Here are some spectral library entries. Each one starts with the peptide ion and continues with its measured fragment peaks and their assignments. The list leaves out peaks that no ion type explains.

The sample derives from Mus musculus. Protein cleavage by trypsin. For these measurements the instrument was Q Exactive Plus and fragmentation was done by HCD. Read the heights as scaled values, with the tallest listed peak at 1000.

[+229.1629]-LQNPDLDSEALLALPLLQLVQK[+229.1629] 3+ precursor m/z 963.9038
• 102.055 : 161 [imm. E]
• 230.169 : 674 [cleaved tag]
• 270.107 : 116 [int SEA-H2O]
• 288.118 : 183 [int SEA]
• 298.211 : 74 [int ALL]
• 324.226 : 199 [int LPL]
• 343.253 : 106 [b1]
• 355.232 : 115 [int LLQ]
• 376.274 : 812 [y1]
• 441.196 : 202 [int PDLD]
• 452.285 : 240 [int PLLQ]
• 471.310 : 304 [b2]
• 487.305 : 130 [y2-NH3]
• 504.332 : 728 [y2]
• 565.368 : 151 [int PLLQL]
• 585.353 : 936 [b3]
• 603.400 : 604 [y3]
• 664.434 : 76 [int PLLQLV]
• 716.483 : 364 [y4]
• 797.431 : 685 [b5]
• 827.516 : 97 [y5-NH3]
• 844.540 : 291 [y5]
• 910.515 : 395 [b6]
• 957.624 : 148 [y6]
• 1025.541 : 601 [b7]
• 1094.557 : 124 [b8-H2O]
• 1112.566 : 79 [b8]
• 1150.741 : 60 [y8-NH3]
• 1167.762 : 1000 [y8]
• 1241.613 : 160 [b9]
• 1280.835 : 102 [y9]
• 1312.651 : 431 [b10]
• 1351.873 : 103 [y10]
• 1425.747 : 133 [b11]
Certainty: almost certain, 99%

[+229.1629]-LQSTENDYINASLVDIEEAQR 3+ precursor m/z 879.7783
• 101.071 : 36 [imm. Q]
• 102.055 : 69 [imm. E]
• 136.075 : 1000 [imm. Y]
• 158.092 : 99 [y1-NH3]
• 173.128 : 62 [int SL-CO]
• 175.119 : 299 [y1]
• 183.112 : 31 [int SL-H2O]
• 186.087 : 103 [int NA]
• 200.102 : 43 [int AQ]
• 201.123 : 115 [int SL]
• 213.086 : 45 [int TE-H2O]
• 215.102 : 26 [int VD]
• 215.138 : 25 [int IE-CO]
• 226.082 : 46 [int EN-H2O]
• 228.134 : 73 [int IN]
• 229.118 : 40 [int DI]
• 230.077 : 103 [int ND]
• 230.170 : 331 [cleaved tag]
• 231.097 : 42 [int TE]
• 243.133 : 35 [int IE]
• 244.092 : 41 [int EN]
• 259.092 : 40 [int EE]
• 286.150 : 51 [y2-NH3]
• 299.171 : 31 [int INA]
• 303.177 : 54 [y2]
• 315.259 : 51 [a1]
• 328.186 : 36 [int LVD]
• 343.253 : 133 [b1]
• 357.188 : 25 [y3-NH3]
• 359.119 : 28 [int END]
• 374.214 : 135 [y3]
• 471.312 : 186 [b2]
• 503.256 : 141 [y4]
• 558.344 : 81 [b3]
• 632.299 : 96 [y5]
• 641.381 : 32 [b4-H2O]
• 659.392 : 107 [b4]
• 745.381 : 222 [y6]
• 788.432 : 146 [b5]
• 860.408 : 223 [y7]
• 959.476 : 217 [y8]
• 1000.479 : 25 [b7-NH3]
• 1017.502 : 546 [b7]
• 1072.559 : 75 [y9]
• 1152.572 : 29 [a8]
• 1159.593 : 111 [y10]
• 1180.565 : 207 [b8]
• 1230.629 : 40 [y11]
• 1293.652 : 56 [b9]
• 1344.672 : 78 [y12]
Certainty: almost certain, 99%

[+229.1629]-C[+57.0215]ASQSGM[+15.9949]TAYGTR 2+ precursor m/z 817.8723
• 136.075 : 47 [imm. Y]
• 158.092 : 46 [y1-NH3]
• 175.118 : 113 [y1]
• 230.169 : 173 [cleaved tag]
• 259.139 : 50 [y2-NH3]
• 316.160 : 38 [y3-NH3]
• 322.138 : 12 [int YGT]
• 333.186 : 27 [y3]
• 362.204 : 95 [a1]
• 390.199 : 141 [b1]
• 433.241 : 26 [a2]
• 461.236 : 57 [b2]
• 479.222 : 36 [y4-NH3]
• 496.250 : 13 [y4]
• 520.273 : 26 [a3]
• 548.267 : 37 [b3]
• 567.286 : 92 [y5]
• 648.329 : 16 [a4]
• 651.306 : 18 [y6-NH3]
• 668.331 : 26 [y6]
• 676.322 : 51 [b4]
• 735.359 : 19 [a5]
• 763.356 : 44 [b5]
• 785.873 : 1000 [parent-CH4SO++]
• 792.384 : 20 [a6]
• 808.389 : 21 [y8-CH4SO]
• 820.376 : 39 [b6]
• 895.420 : 32 [y9-CH4SO]
• 903.413 : 24 [b7-CH4SO]
• 1004.456 : 26 [b8-CH4SO]
• 1023.478 : 12 [y10-CH4SO]
• 1075.500 : 28 [b9-CH4SO]
• 1110.509 : 38 [y11-CH4SO]
• 1181.551 : 42 [y12-CH4SO]
• 1295.578 : 12 [b11-CH4SO]
Certainty: almost certain, 99%

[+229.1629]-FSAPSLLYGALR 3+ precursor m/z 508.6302
• 112.087 : 27 [imm. R-NH3]
• 120.081 : 164 [imm. F]
• 136.075 : 658 [imm. Y]
• 157.097 : 30 [int PS-CO]
• 157.108 : 29 [y1-H2O]
• 157.133 : 50 [int AL-CO]
• 158.092 : 158 [y1-NH3]
• 167.081 : 111 [int PS-H2O]
• 175.118 : 574 [y1]
• 185.091 : 58 [int PS]
• 185.127 : 39 [int AL]
• 221.091 : 173 [int YG]
• 230.169 : 322 [cleaved tag]
• 242.149 : 50 [int GAL]
• 249.159 : 101 [int LY-CO]
• 271.175 : 210 [y2-NH3]
• 277.154 : 28 [int LY]
• 288.202 : 52 [y2]
• 292.128 : 194 [int YGA]
• 334.174 : 54 [int LYG]
• 342.212 : 32 [y3-NH3]
• 349.242 : 75 [a1]
• 359.238 : 75 [y3]
• 377.237 : 157 [b1]
• 399.233 : 88 [y4-NH3]
• 405.212 : 37 [int LYGA]
• 416.260 : 817 [y4]
• 436.274 : 66 [a2]
• 446.258 : 63 [b2-H2O]
• 464.269 : 351 [b2]
• 517.296 : 88 [b3-H2O]
• 535.306 : 873 [b3]
• 562.297 : 64 [y5-NH3]
• 579.322 : 1000 [y5]
• 632.358 : 64 [b4]
• 691.394 : 172 [a5]
• 692.405 : 369 [y6]
• 701.379 : 452 [b5-H2O]
• 719.389 : 656 [b5]
• 804.478 : 197 [a6]
• 814.459 : 92 [b6-H2O]
• 832.473 : 348 [b6]
• 892.522 : 51 [y8]
• 945.553 : 43 [b7]
Certainty: almost certain, 99%

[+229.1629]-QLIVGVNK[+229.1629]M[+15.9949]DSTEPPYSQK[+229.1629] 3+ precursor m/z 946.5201
• 136.075 : 53 [imm. Y]
• 230.169 : 961 [cleaved tag]
• 330.232 : 201 [a1]
• 358.176 : 32 [int PPY]
• 358.227 : 601 [b1]
• 376.274 : 279 [y1]
• 426.244 : 54 [y5++]
• 443.318 : 90 [a2]
• 445.207 : 29 [int PPYS]
• 471.311 : 461 [b2]
• 474.770 : 196 [y6++]
• 504.334 : 111 [y2]
• 556.404 : 59 [a3]
• 573.266 : 20 [int PPYSQ]
• 584.395 : 393 [b3]
• 591.363 : 204 [y3]
• 655.468 : 22 [a4]
• 655.930 : 82 [b8++]
• 683.462 : 253 [b4]
• 729.443 : 20 [b9++]
• 740.483 : 94 [b5]
• 754.428 : 62 [y4]
• 786.958 : 88 [b10++]
• 839.552 : 66 [b6]
• 851.477 : 195 [y5]
• 881.003 : 27 [b12++]
• 925.190 : 1000 [parent-CH4SO+++]
• 931.510 : 29 [y6-NH3]
• 932.513 : 30 [y6-NH3 isotope]
• 940.520 : 23 [parent-H2O+++]
• 948.531 : 814 [y6]
• 953.591 : 58 [b7]
• 1059.558 : 25 [y7-H2O]
• 1077.571 : 27 [y7]
• 1095.586 : 90 [y16-CH4SO++]
• 1127.582 : 29 [y16++]
• 1128.084 : 55 [y16++ isotope]
• 1265.647 : 155 [y9]
Certainty: almost certain, 99%